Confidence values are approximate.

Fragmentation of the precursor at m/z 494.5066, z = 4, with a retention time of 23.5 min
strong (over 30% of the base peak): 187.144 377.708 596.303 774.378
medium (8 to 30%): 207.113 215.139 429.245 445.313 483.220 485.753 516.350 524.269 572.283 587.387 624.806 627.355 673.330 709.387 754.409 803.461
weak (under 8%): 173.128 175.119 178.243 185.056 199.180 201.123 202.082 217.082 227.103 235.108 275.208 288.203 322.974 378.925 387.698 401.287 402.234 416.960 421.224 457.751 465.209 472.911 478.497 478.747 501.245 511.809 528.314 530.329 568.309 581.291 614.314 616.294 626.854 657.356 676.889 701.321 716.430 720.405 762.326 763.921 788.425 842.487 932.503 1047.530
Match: EGGKELLSNDESEAAGLKK
Match confidence: 0.99
Mods: none
Elemental formula: C82H139N23O33
Error: +3.4 ppm
Cleavages seen: 11 of 18
Protein's organism: Homo sapiens
Order not fixed by the main ion series: E1-L6, G16-L17
Ion assignments:
  275.208 y2
  402.234 y8^2+
  445.313 y4
  457.751 y9-H2O^2+
  483.220 b5-H2O
  516.350 y5
  524.269 y10^2+
  572.283 y11-H2O^2+
  581.291 y11^2+
  587.387 y6
  596.303 b6-H2O
  614.314 b6
  616.294 y12-NH3^2+
  624.806 y12^2+
  709.387 b7-H2O
  716.430 y7
  803.461 y8
  932.503 y9
  1047.530 y10

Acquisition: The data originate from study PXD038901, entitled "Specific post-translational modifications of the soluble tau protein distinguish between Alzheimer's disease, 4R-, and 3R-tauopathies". Source species: Homo sapiens. Sample details: material: post mortem brain cortex. For digestion, trypsin was used. Instrument used: Orbitrap Fusion Lumos. Fragmentation used: HCD.